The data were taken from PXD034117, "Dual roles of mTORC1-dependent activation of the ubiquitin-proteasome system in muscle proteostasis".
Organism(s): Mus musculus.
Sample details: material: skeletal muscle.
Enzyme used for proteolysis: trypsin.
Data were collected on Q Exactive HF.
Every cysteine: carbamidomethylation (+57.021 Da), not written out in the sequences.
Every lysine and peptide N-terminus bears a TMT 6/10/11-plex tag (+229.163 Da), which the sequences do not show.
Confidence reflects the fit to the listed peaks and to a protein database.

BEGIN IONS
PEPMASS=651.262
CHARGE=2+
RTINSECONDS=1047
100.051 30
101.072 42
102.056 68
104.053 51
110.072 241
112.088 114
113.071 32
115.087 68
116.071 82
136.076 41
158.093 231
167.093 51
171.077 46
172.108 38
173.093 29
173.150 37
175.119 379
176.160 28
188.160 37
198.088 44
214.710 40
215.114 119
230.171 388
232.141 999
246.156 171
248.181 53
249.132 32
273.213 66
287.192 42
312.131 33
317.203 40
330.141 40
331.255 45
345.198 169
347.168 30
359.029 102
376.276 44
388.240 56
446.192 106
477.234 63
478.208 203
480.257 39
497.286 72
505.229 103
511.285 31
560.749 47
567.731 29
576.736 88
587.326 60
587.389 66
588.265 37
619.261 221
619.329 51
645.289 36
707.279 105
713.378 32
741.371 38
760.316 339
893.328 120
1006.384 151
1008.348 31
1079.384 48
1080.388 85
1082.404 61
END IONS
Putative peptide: DCM[+15.9949]GDMDGR (99%)
Calculated monoisotopic mass: 1300.5049 Da
Bond coverage: 6 of 8
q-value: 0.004
Protein match: ADP-ribosylhydrolase ARH1 (Adprh, P54923)
Organism: Mus musculus
Measured neutral mass: 1300.509 Da
Order not shown by the fragments: M3-D5
Fragment ions:
| m/z | ion |
|---|---|
| 104.05 | immonium M |
| 112.09 | immonium R-NH3 |
| 158.09 | y1-NH3 |
| 175.12 | y1 |
| 215.11 | y2-NH3 |
| 230.17 | cleaved tag |
| 232.14 | y2 |
| 317.20 | a1 |
| 330.14 | y3-NH3 |
| 345.20 | b1 |
| 347.17 | y3 |
| 477.23 | a2 |
| 478.21 | y4 |
| 505.23 | b2 |
| 588.27 | b3-CH4SO |
| 619.26 | p-CH4SO^2+ |
| 645.29 | b4-CH4SO |
| 760.32 | b5-CH4SO |
| 893.33 | y8-CH4SO |
| 1006.38 | b7-CH4SO |